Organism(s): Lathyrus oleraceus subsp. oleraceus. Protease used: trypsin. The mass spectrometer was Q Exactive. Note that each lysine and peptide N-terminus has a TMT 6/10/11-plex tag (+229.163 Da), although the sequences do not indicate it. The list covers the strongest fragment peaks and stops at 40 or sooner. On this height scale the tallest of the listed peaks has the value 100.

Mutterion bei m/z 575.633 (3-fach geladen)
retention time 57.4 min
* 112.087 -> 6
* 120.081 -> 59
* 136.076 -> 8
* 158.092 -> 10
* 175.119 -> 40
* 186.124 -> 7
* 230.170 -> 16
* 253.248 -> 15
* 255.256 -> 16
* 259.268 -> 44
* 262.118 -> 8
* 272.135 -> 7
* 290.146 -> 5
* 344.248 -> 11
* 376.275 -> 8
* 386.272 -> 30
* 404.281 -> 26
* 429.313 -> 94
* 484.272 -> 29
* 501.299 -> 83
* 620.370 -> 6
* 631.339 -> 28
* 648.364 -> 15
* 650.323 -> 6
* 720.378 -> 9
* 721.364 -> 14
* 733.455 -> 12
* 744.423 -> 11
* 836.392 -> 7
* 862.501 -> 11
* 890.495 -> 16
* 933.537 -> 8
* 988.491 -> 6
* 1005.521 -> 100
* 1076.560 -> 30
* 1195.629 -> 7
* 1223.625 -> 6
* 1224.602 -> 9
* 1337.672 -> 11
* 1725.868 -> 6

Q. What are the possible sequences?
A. RDFLEDAFNVNR, 90%

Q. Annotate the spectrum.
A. 112.087 is imm(R-NH3), 120.081 is imm(F), 158.092 is y1-NH3, 175.119 is y1, 230.170 is whole tag, 262.118 is int(FN), 272.135 is y2-NH3, 386.272 is b1, 484.272 is b2-NH3, 501.299 is b2, 620.370 is a3, 631.339 is b3-NH3, 648.364 is b3, 720.378 is y6, 744.423 is b4-NH3, 862.501 is a5, 890.495 is b5, 988.491 is b6-NH3, 1005.521 is b6, 1076.560 is b7, 1195.629 is a8, 1223.625 is b8, 1224.602 is y10, 1337.672 is b9

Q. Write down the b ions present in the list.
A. b1, b2, b3, b5, b6, b7, b8 and b9.

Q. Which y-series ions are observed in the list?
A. y1, y6 and y10.